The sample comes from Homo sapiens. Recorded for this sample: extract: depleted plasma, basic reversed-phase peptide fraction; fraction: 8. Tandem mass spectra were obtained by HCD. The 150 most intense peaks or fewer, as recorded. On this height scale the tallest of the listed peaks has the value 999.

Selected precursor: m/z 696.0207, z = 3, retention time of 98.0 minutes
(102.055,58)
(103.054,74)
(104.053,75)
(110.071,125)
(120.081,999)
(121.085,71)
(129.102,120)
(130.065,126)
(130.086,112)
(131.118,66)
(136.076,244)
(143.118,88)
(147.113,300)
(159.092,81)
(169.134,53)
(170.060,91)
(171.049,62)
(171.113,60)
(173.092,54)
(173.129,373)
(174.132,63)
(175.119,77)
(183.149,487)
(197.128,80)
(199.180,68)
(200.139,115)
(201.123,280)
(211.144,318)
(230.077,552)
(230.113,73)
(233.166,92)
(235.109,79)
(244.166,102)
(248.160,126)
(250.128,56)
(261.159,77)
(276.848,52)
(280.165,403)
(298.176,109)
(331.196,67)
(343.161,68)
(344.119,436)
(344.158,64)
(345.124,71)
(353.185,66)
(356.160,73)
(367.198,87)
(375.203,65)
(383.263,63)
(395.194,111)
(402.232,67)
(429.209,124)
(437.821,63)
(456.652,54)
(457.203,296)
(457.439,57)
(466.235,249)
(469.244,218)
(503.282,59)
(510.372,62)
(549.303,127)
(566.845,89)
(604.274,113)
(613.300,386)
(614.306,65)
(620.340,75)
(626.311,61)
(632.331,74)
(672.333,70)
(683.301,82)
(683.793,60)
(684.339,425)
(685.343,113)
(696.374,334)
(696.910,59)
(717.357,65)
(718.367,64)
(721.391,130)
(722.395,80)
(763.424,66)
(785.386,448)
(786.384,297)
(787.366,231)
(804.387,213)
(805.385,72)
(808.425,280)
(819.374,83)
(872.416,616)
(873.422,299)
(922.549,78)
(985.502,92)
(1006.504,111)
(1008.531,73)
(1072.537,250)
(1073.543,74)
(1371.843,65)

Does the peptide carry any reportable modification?
Yes, specifically oxidation on M17.

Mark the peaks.
120.081 is imm F | 872.416 is y8 | 230.077 is b2 | 183.149 is int(PL-28) | 785.386 is y7 | 344.119 is b3 | 684.339 is y6 | 280.165 is int(LSP-18) | 613.300 is y5 | 173.129 is int(LS-28) | 211.144 is int(PL) | 147.113 is y1 | 873.422 is y8 iso1 | 786.384 is y7 iso1 | 457.203 is b4 | 808.425 is y8-64 | 201.123 is int(LS) | 1072.537 is y10 | 466.235 is y4 | 787.366 is b7-17 | 804.387 is b7 | 721.391 is y7-64 | 549.303 is y5-64 | 248.160 is y2 | 429.209 is a4 | 129.102 is y1-18 | 604.274 is b5 | 685.343 is y6 iso1 | 130.086 is y1-17 | 395.194 is y3 | 298.176 is int(LSP) | 233.166 is int(IF-28) | 985.502 is y9 | 722.395 is y7-64 iso1 | 261.159 is int(IF) | 620.340 is y6-64 | 104.053 is imm M | 1073.543 is y10 iso1 | 1008.531 is y10-64 | 805.385 is b7 iso1 | 121.085 is imm F iso1 | 345.124 is b3 iso1 | 343.161 is int(DNI) | 331.196 is y3-64 | 402.232 is y4-64 | 375.203 is int(NIF) | 717.357 is b6 | 614.306 is y5 iso1 | 174.132 is int(LS-28) iso1 | 173.092 is int(TA)

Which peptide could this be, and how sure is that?
NDNIFLSPLSISTAFAM(+15.99)TK
Probability: 99%